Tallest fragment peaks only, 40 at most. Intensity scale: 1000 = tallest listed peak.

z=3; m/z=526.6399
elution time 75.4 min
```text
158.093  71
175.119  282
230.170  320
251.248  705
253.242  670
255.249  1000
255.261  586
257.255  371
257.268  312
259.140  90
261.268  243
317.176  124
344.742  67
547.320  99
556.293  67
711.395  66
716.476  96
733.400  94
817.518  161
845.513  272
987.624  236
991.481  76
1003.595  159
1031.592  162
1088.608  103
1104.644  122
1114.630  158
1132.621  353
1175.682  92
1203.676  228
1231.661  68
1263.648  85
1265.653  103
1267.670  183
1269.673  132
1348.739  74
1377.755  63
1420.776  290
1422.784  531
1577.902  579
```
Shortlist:
#1 (tmt)-K(tmt)EEWTAVTR (prob. 99%)
Modified residues: a TMT 6/10/11-plex tag on the N-terminus and a TMT 6/10/11-plex tag on K1
Elemental formula: C65[13C]8H118N16[15N]2O20
Theoretical neutral mass: 1576.8979 Da
Error: -0.0 ppm
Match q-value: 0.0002
Measured neutral mass: 1576.898 Da
Residues the ladder does not order: T5-A6, V7-T8
Peak labels: 1577.902 -> parent, 230.170 -> cleaved tag, 175.119 -> y_1, 845.513 -> b_3, 1203.676 -> b_6, 1031.592 -> b_4, 817.518 -> a_3, 1003.595 -> a_4, 1114.630 -> b_5-H2O, 547.320 -> y_5, 716.476 -> b_2, 733.400 -> y_6, 1175.682 -> a_6, 259.140 -> y_2-NH3, 991.481 -> y_8, 158.093 -> y_1-NH3

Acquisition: The analysed material came from Cyprinodon variegatus. Recorded for this sample: run type: fraction series; material: liver; sex: male; TMT mix: 5 ethinyl estradiol 100 ng/L pools and 5 solvent control (DMSO) pools; time: 7 days exposure. The protein sample was treated with trypsin for digestion. Acquisition was done on LTQ Orbitrap Elite.